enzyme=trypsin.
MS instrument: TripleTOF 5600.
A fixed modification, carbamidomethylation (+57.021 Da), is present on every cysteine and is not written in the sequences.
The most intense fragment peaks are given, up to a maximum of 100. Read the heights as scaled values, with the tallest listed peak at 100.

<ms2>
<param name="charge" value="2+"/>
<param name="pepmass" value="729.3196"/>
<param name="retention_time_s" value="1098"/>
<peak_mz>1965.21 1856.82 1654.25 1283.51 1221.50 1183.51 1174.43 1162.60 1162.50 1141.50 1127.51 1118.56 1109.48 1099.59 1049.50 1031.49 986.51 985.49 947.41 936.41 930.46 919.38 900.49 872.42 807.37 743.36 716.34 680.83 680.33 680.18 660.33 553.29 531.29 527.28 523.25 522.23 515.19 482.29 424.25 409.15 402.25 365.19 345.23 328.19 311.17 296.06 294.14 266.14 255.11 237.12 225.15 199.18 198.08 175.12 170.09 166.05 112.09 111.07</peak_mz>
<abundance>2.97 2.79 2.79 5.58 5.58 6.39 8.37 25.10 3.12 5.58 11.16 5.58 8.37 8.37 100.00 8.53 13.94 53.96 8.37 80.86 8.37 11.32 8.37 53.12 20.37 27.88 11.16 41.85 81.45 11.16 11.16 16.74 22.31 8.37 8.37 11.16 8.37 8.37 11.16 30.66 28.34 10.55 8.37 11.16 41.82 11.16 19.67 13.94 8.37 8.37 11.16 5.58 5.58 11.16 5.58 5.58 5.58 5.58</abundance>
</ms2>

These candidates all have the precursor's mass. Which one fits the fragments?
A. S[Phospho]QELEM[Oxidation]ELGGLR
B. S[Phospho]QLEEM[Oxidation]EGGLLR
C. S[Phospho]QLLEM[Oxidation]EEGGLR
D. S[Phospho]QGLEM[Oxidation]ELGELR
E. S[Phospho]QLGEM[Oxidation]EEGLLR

C; S[Phospho]QLLEM[Oxidation]EEGGLR. How many b and y ions match? 5 for A, 6 for B, 11 for C, 5 for D and 6 for E.

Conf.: 99%
Fragment matches: 1049.50: y9 | 680.33: prec-H3PO4^2+ | 936.41: y8 | 985.49: y9-CH4SO | 311.17: b3-H3PO4 | 409.15: b3 | 402.25: y4 | 531.29: y5 | 807.37: y7 | 919.38: y8-NH3 | 175.12: y1 | 296.06: b2 | 424.25: b4-H3PO4 | 522.23: b4 | 660.33: y6 | 1031.49: y9-H2O | 112.09: immonium R-NH3 | 198.08: b2-H3PO4 | 1283.51: b11